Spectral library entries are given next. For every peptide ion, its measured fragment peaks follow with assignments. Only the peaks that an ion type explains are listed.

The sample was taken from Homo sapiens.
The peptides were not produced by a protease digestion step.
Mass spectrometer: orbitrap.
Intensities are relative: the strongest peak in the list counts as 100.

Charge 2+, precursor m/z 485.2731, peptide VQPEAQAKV
70.063 5 P immonium
72.082 100 V immonium
84.045 5 E-H2O immonium
84.082 9 K-NH3 immonium
101.071 2 Q immonium
102.056 2 E immonium
118.087 2 y1
200.103 5 internal AQ
200.140 15 a2
211.108 45 b2-NH3
227.103 17 internal PE
228.135 56 b2
246.182 8 y2
271.141 5 internal AQA
298.140 16 internal PEA
317.219 8 y3
328.198 3 internal QAK
362.702 2 y7-H2O 2+
371.710 31 y7 2+
399.235 2 internal AQAK
426.199 27 internal QPEA
426.734 5 b8 2+
427.269 3 y4-H2O
428.250 4 y4-NH3
445.277 5 y4
497.236 38 internal PEAQA
516.315 26 y5
625.331 25 internal PEAQAK
627.344 2 y6-H2O
645.359 9 y6
724.399 6 y7-H2O
742.410 86 y7
Chance of being right: 99%

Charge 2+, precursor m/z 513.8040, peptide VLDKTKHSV
72.082 68 V immonium
84.082 100 K-NH3 immonium
86.097 49 L/I immonium
110.072 34 H immonium
118.087 7 y1
185.165 97 a2
187.109 6 y2-H2O
205.119 22 y2
213.161 25 b2
225.098 7 internal HS
230.151 6 internal KT
244.130 18 internal DK
324.168 12 y3-H2O
328.190 7 b3
342.178 31 y3
350.212 10 y6 2+
398.719 7 y7-H2O 2+
402.739 12 b7-H2O 2+
407.724 20 y7 2+
411.749 5 b7 2+
446.255 7 b8-H2O 2+
455.263 35 b8 2+
464.267 89 y8 2+
470.272 7 y4
473.273 9 internal DKTK
504.799 27 prec-H2O 2+
553.310 7 y5-H2O
557.329 6 b5
571.324 17 y5
685.423 9 b6
699.416 22 y6
796.434 15 y7-H2O
804.470 13 b7-H2O
814.439 46 y7
927.535 6 y8
Chance of being right: 99%

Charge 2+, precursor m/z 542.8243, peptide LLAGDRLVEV
84.045 5 E-H2O immonium
86.097 100 L/I immonium
102.056 2 E immonium
118.087 6 y1
157.134 2 internal LA-CO
185.129 2 internal LA
199.181 65 a2
227.177 22 b2
229.120 17 y2-H2O
247.131 2 y2
298.216 1 b3
400.196 2 internal AGDR
615.383 6 y5
626.362 4 b6
711.458 3 a7
713.394 3 y6-NH3
730.421 2 y6
739.450 4 b7
787.435 19 y7
810.523 9 a8
838.521 6 b8
840.464 2 y8-H2O
841.446 2 y8-NH3
858.471 88 y8
967.568 4 b9
971.547 6 y9
Chance of being right: 99%